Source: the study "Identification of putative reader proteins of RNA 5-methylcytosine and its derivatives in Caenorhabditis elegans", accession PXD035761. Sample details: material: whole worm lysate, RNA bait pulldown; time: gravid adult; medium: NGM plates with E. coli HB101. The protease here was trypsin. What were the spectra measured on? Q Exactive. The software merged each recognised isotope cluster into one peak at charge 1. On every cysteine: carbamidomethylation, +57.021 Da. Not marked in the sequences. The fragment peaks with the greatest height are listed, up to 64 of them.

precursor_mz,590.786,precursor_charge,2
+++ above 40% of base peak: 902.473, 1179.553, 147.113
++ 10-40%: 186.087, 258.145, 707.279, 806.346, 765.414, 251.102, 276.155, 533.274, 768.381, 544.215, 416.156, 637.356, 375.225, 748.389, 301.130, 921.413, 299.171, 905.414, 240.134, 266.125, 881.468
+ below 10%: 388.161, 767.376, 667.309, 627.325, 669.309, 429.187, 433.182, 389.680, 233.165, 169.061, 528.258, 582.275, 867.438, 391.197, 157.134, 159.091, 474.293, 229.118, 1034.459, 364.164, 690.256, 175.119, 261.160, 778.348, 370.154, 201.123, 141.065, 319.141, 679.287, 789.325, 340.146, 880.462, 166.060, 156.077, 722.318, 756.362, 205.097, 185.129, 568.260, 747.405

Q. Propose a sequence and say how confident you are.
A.
1) N(deam)YHQYVVEK (confidence 99%)

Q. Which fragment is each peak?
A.
147.113	y1
276.155	y2
375.225	y3
474.293	y4
637.356	y5
765.414	y6
902.473	y7
533.274	y8^2+
416.156	b3
544.215	b4
707.279	b5
806.346	b6
905.414	b7
1034.459	b8
258.145	y2-H2O
747.405	y6-H2O
748.389	y6-NH3
690.256	b5-NH3
789.325	b6-NH3
251.102	a2
388.161	a3
679.287	a5
778.348	a6
582.275	precursor-NH3^2+
201.123	int(VE-CO)
229.118	int(VE)
266.125	int(HQ)
301.130	int(YH)
391.197	int(QYV)
429.187	int(YHQ)
528.258	int(HQYV)

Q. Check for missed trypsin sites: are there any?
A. It has none.